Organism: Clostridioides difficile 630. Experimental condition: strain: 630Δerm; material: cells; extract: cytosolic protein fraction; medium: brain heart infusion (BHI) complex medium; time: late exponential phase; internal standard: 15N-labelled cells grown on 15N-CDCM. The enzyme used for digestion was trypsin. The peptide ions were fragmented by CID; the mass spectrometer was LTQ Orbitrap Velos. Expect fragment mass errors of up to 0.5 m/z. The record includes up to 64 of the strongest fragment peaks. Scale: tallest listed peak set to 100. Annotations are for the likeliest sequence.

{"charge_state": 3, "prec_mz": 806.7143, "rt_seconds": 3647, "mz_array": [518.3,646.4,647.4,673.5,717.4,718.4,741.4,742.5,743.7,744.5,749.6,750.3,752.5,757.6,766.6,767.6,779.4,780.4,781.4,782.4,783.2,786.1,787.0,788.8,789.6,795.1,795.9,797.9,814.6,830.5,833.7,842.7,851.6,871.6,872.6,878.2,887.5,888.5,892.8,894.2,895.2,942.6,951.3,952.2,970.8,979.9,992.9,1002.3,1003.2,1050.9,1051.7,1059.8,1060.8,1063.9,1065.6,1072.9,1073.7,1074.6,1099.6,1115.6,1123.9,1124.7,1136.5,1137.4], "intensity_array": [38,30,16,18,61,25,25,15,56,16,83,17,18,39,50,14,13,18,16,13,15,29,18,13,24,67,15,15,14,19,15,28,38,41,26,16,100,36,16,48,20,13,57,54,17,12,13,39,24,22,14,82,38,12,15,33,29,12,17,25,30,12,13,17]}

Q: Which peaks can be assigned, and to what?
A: 518.3: y5 | 646.4: y6 | 717.4: y7 | 830.5: y8 | 887.5: y9 | 779.4: y14(2+) | 894.2: y17(2+) | 1002.3: y19(2+) | 1059.8: y20(2+) | 1123.9: y21(2+) | 749.6: y21(3+) | 673.5: b13(2+) | 766.6: b14(2+) | 795.1: b15(2+) | 851.6: b16(2+) | 951.3: b18(2+) | 1072.9: b20(2+) | 757.6: b14-H2O(2+) | 786.1: b15-H2O(2+) | 647.4: y6 M+1 | 718.4: y7 M+1 | 888.5: y9 M+1

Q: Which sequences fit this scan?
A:
1) ATQDTDGDGKIDQWGLAQGWGAK: 99%

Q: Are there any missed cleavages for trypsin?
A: 1 found, after K10.

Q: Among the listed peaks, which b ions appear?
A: b13, b14, b15, b16, b18 and b20.